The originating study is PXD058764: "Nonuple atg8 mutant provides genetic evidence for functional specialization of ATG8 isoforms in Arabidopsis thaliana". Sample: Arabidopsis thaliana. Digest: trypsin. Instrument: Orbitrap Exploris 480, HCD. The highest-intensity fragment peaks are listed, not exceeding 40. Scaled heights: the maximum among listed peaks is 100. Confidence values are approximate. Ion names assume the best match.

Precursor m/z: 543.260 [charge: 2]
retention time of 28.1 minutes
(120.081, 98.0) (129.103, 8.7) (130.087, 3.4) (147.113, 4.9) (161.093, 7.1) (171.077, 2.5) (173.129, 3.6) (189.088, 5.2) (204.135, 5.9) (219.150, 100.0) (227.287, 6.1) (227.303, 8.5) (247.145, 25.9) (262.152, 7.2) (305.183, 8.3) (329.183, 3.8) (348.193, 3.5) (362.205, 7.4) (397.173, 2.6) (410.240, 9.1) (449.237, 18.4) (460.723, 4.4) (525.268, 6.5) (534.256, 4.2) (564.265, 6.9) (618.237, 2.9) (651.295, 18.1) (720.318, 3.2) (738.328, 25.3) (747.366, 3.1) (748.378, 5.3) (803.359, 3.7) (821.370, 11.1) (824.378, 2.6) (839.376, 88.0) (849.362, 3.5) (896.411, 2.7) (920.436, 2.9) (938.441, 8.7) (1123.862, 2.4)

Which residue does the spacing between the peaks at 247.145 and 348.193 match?
Spacing 101.048 -> threonine (T), residue mass 101.048.

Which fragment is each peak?
- 147.113: y1 +K
- 204.135: y2 +G
- 305.183: y3 +T
- 362.205: y4 +G
- 449.237: y5 +S
- 564.265: y6 +D
- 651.295: y7 +S
- 738.328: y8 +S
- 839.376: y9 +T
- 938.441: y10 +V
- 247.145: b2 +FV
- 348.193: b3 +T
- 129.103: y1-H2O
- 130.087: y1-NH3
- 720.318: y8-H2O
- 821.370: y9-H2O
- 920.436: y10-H2O
- 460.723: y10-H2O++
- 219.150: a2
- 534.256: parent-H2O++
- 161.093: int. TS-CO
- 171.077: int. TS-H2O
- 189.088: int. TS
- 120.081: imm F

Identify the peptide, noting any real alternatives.
#1 FVTSSDSGTGK (confident, 99%)